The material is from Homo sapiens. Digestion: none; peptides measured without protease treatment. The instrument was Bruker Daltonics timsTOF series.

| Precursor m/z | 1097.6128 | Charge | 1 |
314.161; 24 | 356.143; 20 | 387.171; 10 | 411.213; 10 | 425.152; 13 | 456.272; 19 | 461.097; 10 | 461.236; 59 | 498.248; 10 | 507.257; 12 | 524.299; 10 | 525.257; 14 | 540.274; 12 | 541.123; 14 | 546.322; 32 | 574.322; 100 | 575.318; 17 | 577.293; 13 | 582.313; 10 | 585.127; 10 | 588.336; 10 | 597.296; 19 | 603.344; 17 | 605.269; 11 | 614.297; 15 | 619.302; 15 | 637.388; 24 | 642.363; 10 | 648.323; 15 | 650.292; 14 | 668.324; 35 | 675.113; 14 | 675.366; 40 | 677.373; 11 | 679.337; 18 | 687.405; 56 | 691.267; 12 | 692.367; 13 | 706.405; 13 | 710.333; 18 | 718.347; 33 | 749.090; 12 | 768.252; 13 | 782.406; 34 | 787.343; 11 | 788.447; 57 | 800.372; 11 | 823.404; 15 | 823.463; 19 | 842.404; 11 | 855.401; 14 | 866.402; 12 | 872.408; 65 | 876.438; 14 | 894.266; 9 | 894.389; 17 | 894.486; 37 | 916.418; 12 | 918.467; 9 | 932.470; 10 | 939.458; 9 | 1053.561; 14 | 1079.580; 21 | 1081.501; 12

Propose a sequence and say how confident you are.
DVVFLITKY
Assignment confidence: 99%

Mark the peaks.
314.161  b3+
411.213  y3+
461.236  b4+
524.299  y4+
546.322  a5+
574.322  b5+
575.318  b5+ isotope
637.388  y5+
687.405  b6+
788.447  b7+
1079.580  prec-H2O+

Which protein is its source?
Clathrin heavy chain 1 (CLTC, Q00610), residues 271 to 279.

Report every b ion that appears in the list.
b3, b4, b5, b6 and b7.

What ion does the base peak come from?
At m/z 574.322: b5+, corresponding to the first 5 residues (DVVFL), charge 1+.

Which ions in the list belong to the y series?
y3, y4 and y5.